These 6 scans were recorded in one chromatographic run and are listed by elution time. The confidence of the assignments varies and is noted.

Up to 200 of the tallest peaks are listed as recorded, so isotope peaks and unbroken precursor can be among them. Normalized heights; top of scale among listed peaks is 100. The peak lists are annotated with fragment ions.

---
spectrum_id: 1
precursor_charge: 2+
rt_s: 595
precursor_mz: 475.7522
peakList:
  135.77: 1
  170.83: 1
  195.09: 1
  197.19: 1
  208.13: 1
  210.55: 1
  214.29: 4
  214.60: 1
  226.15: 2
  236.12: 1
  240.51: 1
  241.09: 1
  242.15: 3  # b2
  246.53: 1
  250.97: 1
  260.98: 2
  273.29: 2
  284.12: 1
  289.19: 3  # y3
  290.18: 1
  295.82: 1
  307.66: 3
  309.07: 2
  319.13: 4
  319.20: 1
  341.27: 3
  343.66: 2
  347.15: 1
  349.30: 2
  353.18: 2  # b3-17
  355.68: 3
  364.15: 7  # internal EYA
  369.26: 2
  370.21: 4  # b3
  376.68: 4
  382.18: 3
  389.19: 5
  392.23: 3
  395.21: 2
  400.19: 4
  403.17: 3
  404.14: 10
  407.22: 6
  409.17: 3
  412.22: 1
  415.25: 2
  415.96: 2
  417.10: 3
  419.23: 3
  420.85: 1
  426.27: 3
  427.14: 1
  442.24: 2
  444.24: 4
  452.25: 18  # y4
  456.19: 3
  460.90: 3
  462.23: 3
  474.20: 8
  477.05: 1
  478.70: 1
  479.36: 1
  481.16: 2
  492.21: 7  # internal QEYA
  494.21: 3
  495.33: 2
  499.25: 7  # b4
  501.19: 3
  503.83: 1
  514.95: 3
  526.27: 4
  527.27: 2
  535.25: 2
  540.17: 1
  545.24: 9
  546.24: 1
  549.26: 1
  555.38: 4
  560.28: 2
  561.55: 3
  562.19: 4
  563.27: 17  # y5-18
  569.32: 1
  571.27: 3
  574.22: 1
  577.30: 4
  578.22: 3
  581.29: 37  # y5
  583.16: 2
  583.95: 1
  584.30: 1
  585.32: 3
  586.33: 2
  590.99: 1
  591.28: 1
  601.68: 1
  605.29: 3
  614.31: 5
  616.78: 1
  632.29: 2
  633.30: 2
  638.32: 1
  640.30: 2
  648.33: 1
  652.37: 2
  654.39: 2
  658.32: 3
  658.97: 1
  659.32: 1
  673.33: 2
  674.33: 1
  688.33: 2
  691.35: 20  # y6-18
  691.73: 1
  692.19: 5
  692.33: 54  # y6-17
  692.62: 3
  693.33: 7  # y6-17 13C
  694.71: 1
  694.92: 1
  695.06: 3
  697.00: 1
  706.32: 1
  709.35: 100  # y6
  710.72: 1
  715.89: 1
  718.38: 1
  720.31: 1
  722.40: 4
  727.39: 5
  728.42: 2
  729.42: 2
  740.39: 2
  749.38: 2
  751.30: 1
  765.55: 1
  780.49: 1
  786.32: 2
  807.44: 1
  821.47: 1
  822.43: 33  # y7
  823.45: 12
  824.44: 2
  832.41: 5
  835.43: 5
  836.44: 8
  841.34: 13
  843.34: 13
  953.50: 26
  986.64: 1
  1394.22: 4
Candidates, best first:
1. [+57.0215]-ALQEYAAK (0.85)
Precursor mass error: +3.1 ppm
Cleavages seen: 5 of 7
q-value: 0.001

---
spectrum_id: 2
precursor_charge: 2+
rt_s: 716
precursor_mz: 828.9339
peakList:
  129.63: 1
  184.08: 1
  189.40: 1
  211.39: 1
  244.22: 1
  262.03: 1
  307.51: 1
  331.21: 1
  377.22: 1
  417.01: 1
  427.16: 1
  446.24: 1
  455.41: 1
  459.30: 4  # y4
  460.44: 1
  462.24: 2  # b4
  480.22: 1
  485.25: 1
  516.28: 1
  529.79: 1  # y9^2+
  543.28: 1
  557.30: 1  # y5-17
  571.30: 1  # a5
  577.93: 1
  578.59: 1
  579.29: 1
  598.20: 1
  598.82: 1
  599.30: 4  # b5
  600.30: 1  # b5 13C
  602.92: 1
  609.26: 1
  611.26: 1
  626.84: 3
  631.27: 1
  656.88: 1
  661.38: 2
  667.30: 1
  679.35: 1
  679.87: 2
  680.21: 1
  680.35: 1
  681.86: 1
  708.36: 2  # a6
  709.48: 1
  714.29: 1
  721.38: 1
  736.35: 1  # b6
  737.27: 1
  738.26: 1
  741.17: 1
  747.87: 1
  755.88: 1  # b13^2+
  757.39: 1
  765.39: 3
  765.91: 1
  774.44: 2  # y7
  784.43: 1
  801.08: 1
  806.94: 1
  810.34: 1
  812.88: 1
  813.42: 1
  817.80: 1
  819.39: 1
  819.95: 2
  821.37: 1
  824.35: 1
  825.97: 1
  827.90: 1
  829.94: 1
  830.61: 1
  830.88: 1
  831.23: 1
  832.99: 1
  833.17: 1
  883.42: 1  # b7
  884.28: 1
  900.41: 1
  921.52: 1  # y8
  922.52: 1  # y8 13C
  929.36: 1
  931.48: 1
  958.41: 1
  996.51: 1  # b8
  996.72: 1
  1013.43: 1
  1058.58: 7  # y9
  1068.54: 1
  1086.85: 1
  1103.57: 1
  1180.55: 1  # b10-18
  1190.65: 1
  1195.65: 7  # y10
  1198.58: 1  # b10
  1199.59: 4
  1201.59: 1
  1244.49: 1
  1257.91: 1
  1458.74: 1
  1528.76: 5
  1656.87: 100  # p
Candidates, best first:
1. [+57.0215]-AAVYHHFISDGVRK (0.15)
2. AAVYH[+57.0215]HFISDGVRK (0.10)

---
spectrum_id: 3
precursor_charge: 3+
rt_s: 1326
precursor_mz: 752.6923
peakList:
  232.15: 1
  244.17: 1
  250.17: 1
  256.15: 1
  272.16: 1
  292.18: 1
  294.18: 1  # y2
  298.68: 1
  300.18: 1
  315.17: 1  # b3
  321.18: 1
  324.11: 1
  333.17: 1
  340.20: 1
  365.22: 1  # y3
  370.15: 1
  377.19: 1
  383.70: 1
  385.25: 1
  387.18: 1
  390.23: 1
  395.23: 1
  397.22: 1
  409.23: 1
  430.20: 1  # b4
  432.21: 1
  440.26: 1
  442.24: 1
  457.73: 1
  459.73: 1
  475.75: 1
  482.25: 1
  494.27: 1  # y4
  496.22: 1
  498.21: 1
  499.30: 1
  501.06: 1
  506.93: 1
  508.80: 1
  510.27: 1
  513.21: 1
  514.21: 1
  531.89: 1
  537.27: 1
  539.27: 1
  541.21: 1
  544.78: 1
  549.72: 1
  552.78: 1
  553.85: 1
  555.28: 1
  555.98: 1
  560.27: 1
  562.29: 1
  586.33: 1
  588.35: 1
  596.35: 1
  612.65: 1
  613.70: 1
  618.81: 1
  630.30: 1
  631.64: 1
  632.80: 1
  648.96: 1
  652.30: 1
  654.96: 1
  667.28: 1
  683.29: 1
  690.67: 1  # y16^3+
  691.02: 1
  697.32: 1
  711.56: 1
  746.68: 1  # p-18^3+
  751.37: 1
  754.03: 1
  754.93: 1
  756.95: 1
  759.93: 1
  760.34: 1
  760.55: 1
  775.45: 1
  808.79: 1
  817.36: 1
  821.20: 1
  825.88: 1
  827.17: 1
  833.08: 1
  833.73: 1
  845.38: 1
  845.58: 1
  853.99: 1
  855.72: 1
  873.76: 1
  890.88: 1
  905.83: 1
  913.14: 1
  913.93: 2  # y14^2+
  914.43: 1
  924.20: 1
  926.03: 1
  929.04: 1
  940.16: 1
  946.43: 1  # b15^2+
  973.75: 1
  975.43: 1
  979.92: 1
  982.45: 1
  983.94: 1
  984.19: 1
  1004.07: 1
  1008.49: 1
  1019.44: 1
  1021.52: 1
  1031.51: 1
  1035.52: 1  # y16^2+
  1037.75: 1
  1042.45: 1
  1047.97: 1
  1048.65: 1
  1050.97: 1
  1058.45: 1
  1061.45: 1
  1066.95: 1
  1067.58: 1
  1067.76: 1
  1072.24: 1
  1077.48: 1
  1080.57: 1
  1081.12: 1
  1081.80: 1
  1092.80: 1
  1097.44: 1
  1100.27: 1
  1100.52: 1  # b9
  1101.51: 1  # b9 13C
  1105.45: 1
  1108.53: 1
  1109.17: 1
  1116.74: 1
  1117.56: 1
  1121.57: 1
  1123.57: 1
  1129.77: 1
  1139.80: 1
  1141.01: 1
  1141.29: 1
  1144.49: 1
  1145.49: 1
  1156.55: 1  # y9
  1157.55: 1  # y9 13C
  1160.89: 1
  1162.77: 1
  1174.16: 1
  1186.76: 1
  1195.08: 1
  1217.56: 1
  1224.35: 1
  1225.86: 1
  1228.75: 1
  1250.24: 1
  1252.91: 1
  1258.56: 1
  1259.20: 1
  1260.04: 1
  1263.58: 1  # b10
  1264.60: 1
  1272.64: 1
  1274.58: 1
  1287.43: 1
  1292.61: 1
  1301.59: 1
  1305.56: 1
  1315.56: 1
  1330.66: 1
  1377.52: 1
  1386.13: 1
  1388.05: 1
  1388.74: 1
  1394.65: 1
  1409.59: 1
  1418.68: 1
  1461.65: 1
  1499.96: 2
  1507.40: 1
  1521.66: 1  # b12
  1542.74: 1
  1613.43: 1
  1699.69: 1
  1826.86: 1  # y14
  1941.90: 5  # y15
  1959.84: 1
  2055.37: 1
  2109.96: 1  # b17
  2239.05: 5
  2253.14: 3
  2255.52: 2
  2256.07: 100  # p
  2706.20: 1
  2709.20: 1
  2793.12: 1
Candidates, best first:
1. GEKN[+0.9840]FRTEHYEEQIEAFK (0.60)

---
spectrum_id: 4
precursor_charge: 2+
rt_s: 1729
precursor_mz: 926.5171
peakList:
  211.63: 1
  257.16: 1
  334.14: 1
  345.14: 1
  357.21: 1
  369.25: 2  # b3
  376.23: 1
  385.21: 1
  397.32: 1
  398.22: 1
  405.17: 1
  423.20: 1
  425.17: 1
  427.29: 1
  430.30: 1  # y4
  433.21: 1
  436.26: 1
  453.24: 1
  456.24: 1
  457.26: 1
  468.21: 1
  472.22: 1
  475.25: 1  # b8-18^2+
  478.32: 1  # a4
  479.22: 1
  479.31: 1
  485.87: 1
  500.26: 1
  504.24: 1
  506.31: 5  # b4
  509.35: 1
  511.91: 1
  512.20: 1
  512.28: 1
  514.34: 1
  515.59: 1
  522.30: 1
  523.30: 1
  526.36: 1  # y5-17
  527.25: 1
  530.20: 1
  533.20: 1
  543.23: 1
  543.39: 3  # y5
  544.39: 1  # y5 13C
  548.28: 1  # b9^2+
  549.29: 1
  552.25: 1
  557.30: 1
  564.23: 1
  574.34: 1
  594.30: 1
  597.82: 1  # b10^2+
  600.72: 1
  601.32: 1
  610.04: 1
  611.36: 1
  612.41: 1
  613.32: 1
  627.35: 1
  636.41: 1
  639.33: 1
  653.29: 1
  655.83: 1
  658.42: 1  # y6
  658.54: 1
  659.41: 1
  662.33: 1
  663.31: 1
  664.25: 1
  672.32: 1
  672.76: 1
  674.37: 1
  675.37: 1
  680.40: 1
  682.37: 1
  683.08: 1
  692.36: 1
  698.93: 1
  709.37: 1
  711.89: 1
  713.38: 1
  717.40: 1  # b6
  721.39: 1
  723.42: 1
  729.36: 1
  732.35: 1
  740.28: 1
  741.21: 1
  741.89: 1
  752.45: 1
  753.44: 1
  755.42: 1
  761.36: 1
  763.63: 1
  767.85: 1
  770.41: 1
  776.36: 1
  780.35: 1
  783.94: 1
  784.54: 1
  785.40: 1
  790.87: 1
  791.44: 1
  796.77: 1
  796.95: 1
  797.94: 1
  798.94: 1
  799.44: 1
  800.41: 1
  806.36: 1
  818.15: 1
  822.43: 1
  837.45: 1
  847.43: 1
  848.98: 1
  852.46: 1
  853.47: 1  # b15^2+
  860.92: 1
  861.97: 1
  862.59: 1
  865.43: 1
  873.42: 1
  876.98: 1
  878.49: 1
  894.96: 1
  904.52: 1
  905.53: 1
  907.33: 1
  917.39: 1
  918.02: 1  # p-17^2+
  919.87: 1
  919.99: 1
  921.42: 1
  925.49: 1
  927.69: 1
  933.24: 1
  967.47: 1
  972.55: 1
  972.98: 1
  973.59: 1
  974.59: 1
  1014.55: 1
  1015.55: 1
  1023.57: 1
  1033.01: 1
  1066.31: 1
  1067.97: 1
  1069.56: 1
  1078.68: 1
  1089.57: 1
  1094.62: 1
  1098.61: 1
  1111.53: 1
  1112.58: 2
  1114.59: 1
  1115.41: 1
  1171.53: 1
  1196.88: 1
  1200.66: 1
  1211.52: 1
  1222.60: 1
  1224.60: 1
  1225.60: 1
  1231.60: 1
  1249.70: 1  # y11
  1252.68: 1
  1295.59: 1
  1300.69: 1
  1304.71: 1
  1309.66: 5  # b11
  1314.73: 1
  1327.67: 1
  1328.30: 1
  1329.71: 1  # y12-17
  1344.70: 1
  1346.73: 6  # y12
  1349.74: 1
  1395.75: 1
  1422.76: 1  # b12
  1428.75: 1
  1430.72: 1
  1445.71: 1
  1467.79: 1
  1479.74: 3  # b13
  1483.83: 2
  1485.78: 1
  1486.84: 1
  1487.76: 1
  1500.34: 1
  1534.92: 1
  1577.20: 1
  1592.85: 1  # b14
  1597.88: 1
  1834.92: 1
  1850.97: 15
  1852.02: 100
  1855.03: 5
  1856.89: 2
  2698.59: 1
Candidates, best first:
1. [+57.0215]-VVLHPNYSQVDIGLIK (0.35)

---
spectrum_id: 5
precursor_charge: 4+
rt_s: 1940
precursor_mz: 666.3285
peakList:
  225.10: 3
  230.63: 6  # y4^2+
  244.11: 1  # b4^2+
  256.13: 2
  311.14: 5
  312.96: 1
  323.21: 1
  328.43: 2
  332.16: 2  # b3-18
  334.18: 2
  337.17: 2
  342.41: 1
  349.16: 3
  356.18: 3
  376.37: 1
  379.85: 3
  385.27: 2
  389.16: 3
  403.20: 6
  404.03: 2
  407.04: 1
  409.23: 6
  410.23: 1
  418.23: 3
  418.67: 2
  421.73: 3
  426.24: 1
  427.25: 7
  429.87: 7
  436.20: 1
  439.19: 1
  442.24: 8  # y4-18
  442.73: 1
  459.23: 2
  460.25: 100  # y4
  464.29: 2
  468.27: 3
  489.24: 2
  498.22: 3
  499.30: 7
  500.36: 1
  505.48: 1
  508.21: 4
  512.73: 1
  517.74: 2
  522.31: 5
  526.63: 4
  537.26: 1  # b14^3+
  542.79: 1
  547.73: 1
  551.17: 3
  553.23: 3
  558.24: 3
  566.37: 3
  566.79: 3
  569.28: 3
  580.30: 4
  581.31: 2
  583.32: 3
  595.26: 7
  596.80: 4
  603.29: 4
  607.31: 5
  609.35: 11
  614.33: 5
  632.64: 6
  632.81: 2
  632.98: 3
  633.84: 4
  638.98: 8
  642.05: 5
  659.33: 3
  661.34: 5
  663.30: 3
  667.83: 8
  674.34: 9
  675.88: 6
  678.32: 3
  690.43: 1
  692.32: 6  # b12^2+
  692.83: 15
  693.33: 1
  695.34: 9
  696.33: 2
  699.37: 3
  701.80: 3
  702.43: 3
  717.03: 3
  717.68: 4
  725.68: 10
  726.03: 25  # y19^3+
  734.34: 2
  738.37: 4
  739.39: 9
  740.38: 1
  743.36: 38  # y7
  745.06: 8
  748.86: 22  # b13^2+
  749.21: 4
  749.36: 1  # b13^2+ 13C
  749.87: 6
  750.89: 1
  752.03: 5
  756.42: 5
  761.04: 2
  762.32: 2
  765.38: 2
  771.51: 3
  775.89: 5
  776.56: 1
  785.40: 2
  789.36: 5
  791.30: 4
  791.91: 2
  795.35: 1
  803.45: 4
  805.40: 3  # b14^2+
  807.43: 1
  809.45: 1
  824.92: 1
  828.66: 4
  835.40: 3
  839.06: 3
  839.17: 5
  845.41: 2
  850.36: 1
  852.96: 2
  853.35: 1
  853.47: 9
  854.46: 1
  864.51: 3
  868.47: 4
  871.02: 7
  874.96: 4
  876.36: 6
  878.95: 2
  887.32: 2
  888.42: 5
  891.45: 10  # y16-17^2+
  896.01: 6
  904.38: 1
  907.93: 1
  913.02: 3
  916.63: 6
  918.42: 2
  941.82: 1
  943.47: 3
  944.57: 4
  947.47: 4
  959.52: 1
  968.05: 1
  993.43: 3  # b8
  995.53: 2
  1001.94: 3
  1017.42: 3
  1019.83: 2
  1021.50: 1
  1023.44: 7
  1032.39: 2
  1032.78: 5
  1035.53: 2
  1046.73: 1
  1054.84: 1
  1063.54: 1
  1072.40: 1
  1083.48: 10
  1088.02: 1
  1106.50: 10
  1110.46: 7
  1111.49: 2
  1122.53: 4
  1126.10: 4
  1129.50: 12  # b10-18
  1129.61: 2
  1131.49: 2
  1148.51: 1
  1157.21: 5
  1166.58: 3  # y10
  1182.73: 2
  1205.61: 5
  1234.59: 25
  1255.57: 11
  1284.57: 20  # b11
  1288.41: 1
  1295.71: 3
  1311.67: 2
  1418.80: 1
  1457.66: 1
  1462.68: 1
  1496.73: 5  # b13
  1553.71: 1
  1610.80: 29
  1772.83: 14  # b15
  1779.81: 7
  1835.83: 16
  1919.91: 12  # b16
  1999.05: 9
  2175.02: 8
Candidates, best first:
1. YVSHFETEGPHVLLYFDS[-18.0106]VPTSR (0.20)
2. YVSHFETEGPHVLLYFD[-18.0106]SVPTSR (0.15)

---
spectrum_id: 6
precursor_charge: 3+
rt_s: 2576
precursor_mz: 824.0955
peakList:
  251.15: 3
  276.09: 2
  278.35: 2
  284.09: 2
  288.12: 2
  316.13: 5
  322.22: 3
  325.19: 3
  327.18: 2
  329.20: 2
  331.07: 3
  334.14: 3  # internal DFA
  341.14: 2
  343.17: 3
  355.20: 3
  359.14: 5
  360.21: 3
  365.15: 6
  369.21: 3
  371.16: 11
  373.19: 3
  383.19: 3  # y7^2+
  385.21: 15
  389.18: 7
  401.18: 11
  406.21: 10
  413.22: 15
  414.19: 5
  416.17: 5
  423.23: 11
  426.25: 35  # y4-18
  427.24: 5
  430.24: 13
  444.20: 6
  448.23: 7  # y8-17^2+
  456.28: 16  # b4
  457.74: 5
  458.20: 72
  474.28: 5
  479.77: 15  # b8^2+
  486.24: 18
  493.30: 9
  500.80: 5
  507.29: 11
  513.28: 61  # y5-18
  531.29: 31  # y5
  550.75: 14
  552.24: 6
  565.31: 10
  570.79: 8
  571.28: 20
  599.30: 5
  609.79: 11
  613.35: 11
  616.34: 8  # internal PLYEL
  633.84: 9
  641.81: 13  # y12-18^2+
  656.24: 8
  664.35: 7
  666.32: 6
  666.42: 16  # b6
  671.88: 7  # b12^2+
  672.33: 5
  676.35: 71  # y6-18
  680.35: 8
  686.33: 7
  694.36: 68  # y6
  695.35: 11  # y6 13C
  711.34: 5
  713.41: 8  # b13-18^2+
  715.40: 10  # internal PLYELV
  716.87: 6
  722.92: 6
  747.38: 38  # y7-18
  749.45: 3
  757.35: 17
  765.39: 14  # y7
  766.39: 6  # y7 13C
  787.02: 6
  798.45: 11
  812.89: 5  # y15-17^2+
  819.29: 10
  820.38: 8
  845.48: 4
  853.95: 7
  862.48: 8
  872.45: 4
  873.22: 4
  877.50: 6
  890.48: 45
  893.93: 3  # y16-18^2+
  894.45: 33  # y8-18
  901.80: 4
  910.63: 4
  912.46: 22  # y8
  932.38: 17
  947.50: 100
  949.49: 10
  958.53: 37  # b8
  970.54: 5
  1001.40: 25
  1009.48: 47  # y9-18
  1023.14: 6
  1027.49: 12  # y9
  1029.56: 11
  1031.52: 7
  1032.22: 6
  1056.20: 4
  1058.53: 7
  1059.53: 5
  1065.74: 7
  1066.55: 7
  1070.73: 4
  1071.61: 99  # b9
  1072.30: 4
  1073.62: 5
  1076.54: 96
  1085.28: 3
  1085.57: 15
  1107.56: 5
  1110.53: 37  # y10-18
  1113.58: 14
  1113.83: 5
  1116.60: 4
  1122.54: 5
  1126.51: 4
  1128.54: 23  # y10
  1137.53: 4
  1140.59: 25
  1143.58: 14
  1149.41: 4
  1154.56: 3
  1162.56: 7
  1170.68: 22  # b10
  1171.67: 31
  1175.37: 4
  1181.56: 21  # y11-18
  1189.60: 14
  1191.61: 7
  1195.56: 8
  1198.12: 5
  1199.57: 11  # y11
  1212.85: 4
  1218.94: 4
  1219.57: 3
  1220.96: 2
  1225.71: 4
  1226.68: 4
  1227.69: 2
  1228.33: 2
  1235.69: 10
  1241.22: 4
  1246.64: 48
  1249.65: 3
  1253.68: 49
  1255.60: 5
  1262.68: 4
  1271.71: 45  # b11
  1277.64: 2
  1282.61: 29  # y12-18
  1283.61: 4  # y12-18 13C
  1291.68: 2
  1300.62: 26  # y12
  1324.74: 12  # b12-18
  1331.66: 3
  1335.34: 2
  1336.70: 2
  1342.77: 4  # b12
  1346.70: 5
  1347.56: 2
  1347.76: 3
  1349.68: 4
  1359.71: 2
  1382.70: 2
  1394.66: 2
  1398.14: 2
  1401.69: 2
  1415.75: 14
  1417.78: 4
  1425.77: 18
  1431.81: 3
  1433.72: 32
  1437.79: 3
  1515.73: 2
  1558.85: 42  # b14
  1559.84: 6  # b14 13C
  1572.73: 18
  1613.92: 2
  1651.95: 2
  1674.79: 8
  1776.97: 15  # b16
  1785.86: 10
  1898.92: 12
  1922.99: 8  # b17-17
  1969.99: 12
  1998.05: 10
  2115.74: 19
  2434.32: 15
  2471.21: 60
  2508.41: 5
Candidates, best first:
1. VKVEPLYELVTATDFAYSST[-18.0106]VR (0.40)
2. VKVEPLYELVTATDFAYSS[-18.0106]TVR (0.35)
3. VKVEPLYELVTATDFAYS[-18.0106]STVR (0.15)

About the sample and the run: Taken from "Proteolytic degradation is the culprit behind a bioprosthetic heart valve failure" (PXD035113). Species sampled: Homo sapiens. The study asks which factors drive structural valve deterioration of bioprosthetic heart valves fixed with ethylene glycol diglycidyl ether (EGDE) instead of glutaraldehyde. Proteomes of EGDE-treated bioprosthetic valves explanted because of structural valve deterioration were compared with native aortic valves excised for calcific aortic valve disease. Proteins were subjected to digestion with trypsin. The spectra were recorded on maXis.